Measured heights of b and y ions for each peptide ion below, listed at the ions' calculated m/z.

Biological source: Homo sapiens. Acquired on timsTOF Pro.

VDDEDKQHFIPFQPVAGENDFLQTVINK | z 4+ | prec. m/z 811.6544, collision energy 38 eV
261.156 | 31 y2 / 330.130 | 8 b3 /
374.240 | 65 y3 / 459.172 | 27 b4 /
473.308 | 31 y4 / 484.209 | 100 b8^2+ /
539.301 | 51 y9^2+ / 557.744 | 62 b9^2+ /
574.199 | 40 b5 / 574.356 | 46 y5 /
614.286 | 72 b10^2+ / 662.812 | 66 b11^2+ /
702.414 | 62 y6 / 724.873 | 39 y13^2+ /
736.346 | 35 b12^2+ / 800.376 | 30 b13^2+ /
815.499 | 33 y7 / 848.902 | 27 b14^2+ /
898.436 | 9 b15^2+ / 933.955 | 56 b16^2+ /
962.567 | 29 y8 / 967.412 | 24 b8 /
1026.987 | 36 b18^2+ / 1077.594 | 6 y9 /
1141.522 | 33 b20^2+ / 1191.637 | 6 y10 /
1215.056 | 21 b21^2+ / 1227.564 | 29 b10 /
1320.679 | 31 y11 / 1448.738 | 27 y13

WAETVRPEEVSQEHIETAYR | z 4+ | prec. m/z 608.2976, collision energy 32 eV
387.166 | 61 b3 / 409.219 | 40 y3 /
445.230 | 100 y7^2+ / 510.267 | 43 y4 /
587.282 | 40 b5 / 617.297 | 17 y10^2+ /
639.310 | 71 y5 / 731.352 | 44 y12^2+ /
752.394 | 79 y6 / 795.873 | 21 y13^2+ /
844.400 | 58 y14^2+ / 889.453 | 29 y7 /
1018.495 | 57 y8 / 1022.508 | 8 y17^2+ /
1146.554 | 43 y9

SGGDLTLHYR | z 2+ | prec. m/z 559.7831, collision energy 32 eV
317.109 | 30 b4 / 338.182 | 48 y2 /
430.193 | 24 b5 / 475.241 | 100 y3 /
531.241 | 34 b6 / 588.325 | 90 y4 /
644.325 | 40 b7 / 689.373 | 76 y5 /
781.384 | 5 b8 / 802.457 | 28 y6 /
917.484 | 20 y7 / 944.447 | 15 b9 /
974.505 | 26 y8 / 1031.527 | 9 y9

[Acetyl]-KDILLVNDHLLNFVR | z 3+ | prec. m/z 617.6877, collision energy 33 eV
286.140 | 46 b2 / 399.224 | 32 b3 /
421.256 | 35 y3 / 449.767 | 100 y7^2+ /
512.308 | 35 b4 / 535.299 | 65 y4 /
545.798 | 67 b9^2+ / 564.301 | 44 y9^2+ /
602.340 | 79 b10^2+ / 613.836 | 47 y10^2+ /
625.392 | 37 b5 / 648.383 | 50 y5 /
670.378 | 8 y11^2+ / 724.460 | 26 b6 /
726.920 | 31 y12^2+ / 761.467 | 97 y6 /
783.462 | 53 y13^2+ / 789.438 | 32 b13^2+ /
838.503 | 26 b7 / 840.975 | 27 y14^2+ /
898.526 | 67 y7 / 953.530 | 38 b8 /
1013.553 | 20 y8 / 1127.596 | 18 y9 /
1226.664 | 28 y10 / 1339.748 | 28 y11

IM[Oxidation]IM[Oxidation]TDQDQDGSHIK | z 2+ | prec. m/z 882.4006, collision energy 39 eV
260.197 | 59 y2 / 261.127 | 77 b2 /
374.211 | 78 b3 / 397.256 | 79 y3 /
484.288 | 72 y4 / 521.246 | 81 b4 /
541.309 | 100 y5 / 622.294 | 59 b5 /
656.336 | 54 y6 / 737.321 | 43 b6 /
784.395 | 37 y7 / 865.379 | 26 b7 /
899.422 | 48 y8 / 980.406 | 36 b8 /
1027.480 | 62 y9 / 1108.465 | 25 b9 /
1142.507 | 100 y10 / 1223.492 | 24 b10 /
1243.555 | 40 y11 / 1280.513 | 11 b11 /
1390.590 | 22 y12 / 1503.674 | 15 y13

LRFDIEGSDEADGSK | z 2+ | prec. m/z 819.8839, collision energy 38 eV
234.145 | 75 y2 / 291.166 | 78 y3 /
406.193 | 78 y4 / 477.230 | 63 y5 /
532.288 | 75 b4 / 606.273 | 36 y6 /
721.300 | 69 y7 / 774.414 | 69 b6 /
831.436 | 88 b7 / 865.353 | 31 y9 /
918.468 | 26 b8 / 994.396 | 100 y10 /
1033.495 | 49 b9 / 1107.480 | 28 y11 /
1162.537 | 80 b10 / 1233.575 | 62 b11 /
1405.623 | 58 b13 / 1492.655 | 14 b14

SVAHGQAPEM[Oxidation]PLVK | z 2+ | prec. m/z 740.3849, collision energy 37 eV
246.181 | 29 y2 / 258.145 | 82 b3 /
395.204 | 58 b4 / 452.225 | 100 b5 /
456.318 | 66 y4 / 580.284 | 87 b6 /
603.353 | 71 y5 / 651.321 | 71 b7 /
732.396 | 43 y6 / 829.449 | 59 y7 /
877.416 | 48 b9 / 900.486 | 23 y8 /
1024.452 | 29 b10 / 1085.566 | 11 y10 /
1293.662 | 29 y12 / 1333.657 | 25 b13

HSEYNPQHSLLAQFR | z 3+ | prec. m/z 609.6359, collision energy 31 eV
225.098 | 38 b2 / 322.187 | 36 y2 /
354.141 | 34 b3 / 364.654 | 61 b6^2+ /
374.229 | 24 y6^2+ / 450.246 | 49 y3 /
486.275 | 55 y8^2+ / 497.212 | 68 b8^2+ /
517.204 | 64 b4 / 521.283 | 100 y4 /
540.728 | 48 b9^2+ / 550.304 | 43 y9^2+ /
597.270 | 42 b10^2+ / 598.830 | 44 y10^2+ /
631.247 | 85 b5 / 634.367 | 65 y5 /
653.812 | 32 b11^2+ / 655.852 | 16 y11^2+ /
689.331 | 39 b12^2+ / 728.300 | 48 b6 /
737.383 | 68 y12^2+ / 747.451 | 22 y6 /
801.905 | 43 y13^2+ / 834.483 | 46 y7 /
845.421 | 36 y14^2+ / 856.358 | 88 b7 /
971.542 | 64 y8 / 1099.601 | 35 y9 /
1196.653 | 17 y10 / 1306.617 | 15 b11 /
1310.696 | 51 y11

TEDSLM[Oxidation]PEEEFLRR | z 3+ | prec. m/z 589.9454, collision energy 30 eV
231.098 | 30 b2 / 346.124 | 27 b3 /
360.711 | 25 y5^2+ / 425.233 | 27 y6^2+ /
433.157 | 14 b4 / 444.304 | 31 y3 /
538.280 | 100 y8^2+ / 591.373 | 32 y4 /
611.798 | 66 y9^2+ / 668.340 | 29 y10^2+ /
711.856 | 85 y11^2+ / 720.415 | 13 y5 /
769.369 | 100 y12^2+ / 833.891 | 42 y13^2+ /
849.458 | 17 y6

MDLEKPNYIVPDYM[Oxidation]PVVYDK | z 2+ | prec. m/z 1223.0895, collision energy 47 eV
247.075 | 69 b2 / 425.203 | 95 y3 /
489.201 | 56 b4 / 524.271 | 48 y4 /
617.296 | 100 b5 / 623.340 | 60 y5 /
828.392 | 43 b7 / 991.455 | 38 b8 /
1030.491 | 44 y8 / 1104.539 | 41 b9 /
1203.608 | 57 b10 / 1242.571 | 34 y10 /
1415.688 | 21 b12

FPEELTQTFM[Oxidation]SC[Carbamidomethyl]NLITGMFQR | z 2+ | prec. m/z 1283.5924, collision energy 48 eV
374.171 | 40 b3 / 450.246 | 42 y3 /
503.214 | 43 b4 / 581.286 | 42 y4 /
616.298 | 100 b5 / 638.308 | 66 y5 /
717.345 | 17 b6 / 739.356 | 61 y6 /
845.404 | 58 b7 / 852.440 | 38 y7 /
946.452 | 76 b8 / 1079.567 | 8 y9 /
1240.555 | 43 b10 / 1326.629 | 42 y11 /
1327.588 | 28 b11 / 1473.665 | 37 y12

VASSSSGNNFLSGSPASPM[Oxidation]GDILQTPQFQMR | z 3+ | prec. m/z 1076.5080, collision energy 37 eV
518.256 | 49 y8^2+ / 574.798 | 11 y9^2+ /
576.262 | 35 b7 / 581.286 | 29 y4 /
690.305 | 50 b8 / 709.345 | 12 y5 /
806.398 | 50 y6 / 839.408 | 100 y14^2+ /
882.924 | 55 y15^2+ / 907.445 | 58 y7 /
951.417 | 53 b10 / 966.969 | 78 y17^2+ /
1010.485 | 56 y18^2+ / 1035.504 | 40 y8 /
1038.996 | 85 y19^2+ / 1064.501 | 50 b11 /
1082.512 | 72 y20^2+ / 1139.054 | 52 y21^2+ /
1148.588 | 39 y9 / 1151.533 | 23 b12 /
1212.588 | 47 y22^2+ / 1295.586 | 63 b14 /
1398.658 | 47 y26^2+ / 1433.721 | 26 y12 /
1442.174 | 26 y27^2+ / 1463.676 | 47 b16

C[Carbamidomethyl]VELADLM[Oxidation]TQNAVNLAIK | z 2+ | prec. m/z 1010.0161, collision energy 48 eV
260.197 | 62 y2 / 331.234 | 56 y3 /
389.149 | 100 b3 / 444.318 | 38 y4 /
502.233 | 99 b4 / 558.361 | 47 y5 /
573.270 | 73 b5 / 657.429 | 65 y6 /
688.297 | 52 b6 / 728.466 | 35 y7 /
801.381 | 38 b7 / 842.509 | 31 y8 /
970.568 | 84 y9 / 1071.616 | 55 y10 /
1177.523 | 33 b10 / 1218.651 | 44 y11 /
1291.566 | 56 b11 / 1331.735 | 32 y12 /
1446.762 | 53 y13 / 1517.799 | 47 y14